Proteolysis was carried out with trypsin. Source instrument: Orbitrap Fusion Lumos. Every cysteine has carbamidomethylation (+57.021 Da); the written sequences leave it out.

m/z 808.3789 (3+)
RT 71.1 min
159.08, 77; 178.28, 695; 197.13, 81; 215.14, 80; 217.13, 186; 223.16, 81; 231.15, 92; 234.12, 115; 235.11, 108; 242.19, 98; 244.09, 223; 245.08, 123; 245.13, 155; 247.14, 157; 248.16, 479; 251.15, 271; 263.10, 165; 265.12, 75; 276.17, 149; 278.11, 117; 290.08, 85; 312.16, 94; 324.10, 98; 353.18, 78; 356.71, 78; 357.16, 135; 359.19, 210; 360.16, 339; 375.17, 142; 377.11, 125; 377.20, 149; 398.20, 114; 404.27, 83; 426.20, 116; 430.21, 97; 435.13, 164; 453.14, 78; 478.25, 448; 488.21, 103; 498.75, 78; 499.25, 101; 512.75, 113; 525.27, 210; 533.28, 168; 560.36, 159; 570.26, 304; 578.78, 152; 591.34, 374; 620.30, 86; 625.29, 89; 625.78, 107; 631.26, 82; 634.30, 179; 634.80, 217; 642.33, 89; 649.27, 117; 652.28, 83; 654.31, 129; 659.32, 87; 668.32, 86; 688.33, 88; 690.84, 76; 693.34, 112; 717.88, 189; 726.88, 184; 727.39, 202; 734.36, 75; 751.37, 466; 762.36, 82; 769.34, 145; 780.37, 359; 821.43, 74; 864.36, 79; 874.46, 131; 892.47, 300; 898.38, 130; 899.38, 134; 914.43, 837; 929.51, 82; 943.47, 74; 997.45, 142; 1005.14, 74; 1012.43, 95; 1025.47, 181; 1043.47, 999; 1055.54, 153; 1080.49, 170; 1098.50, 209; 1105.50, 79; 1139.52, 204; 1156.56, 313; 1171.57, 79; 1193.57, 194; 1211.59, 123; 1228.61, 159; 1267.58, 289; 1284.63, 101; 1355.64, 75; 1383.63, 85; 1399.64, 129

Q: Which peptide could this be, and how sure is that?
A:
1) KFKCESPFDQLEYCLTETK, secure, 99%

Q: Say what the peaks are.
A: 248.16: y2, 377.20: y3, 478.25: y4, 591.34: y5, 751.37: y6, 914.43: y7, 1043.47: y8, 1156.56: y9, 578.78: y9++, 1284.63: y10, 1399.64: y11, 276.17: b2, 404.27: b3, 693.34: b5, 780.37: b6, 512.75: b8++, 1139.52: b9, 570.26: b9++, 1267.58: b10, 634.30: b10++, 690.84: b11++, 359.19: y3-H2O, 1025.47: y8-H2O, 762.36: b6-H2O, 430.21: b7-H2O++, 625.29: b10-H2O++, 625.78: b10-NH3++, 197.13: internal LT-H2O, 215.14: internal LT, 217.13: internal PF-CO, 235.11: internal FD-CO, 244.09: internal DQ, 245.13: internal PF, 263.10: internal FD, 290.08: internal CE, 324.10: internal YC, 357.16: internal CLT-H2O, 360.16: internal PFD, 375.17: internal CLT, 377.11: internal CES, 435.13: internal EYC-H2O, 453.14: internal EYC, 488.21: internal PFDQ, 634.80: b10++ isotope

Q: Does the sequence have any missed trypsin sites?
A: Total missed: 2 (after K1 and K3).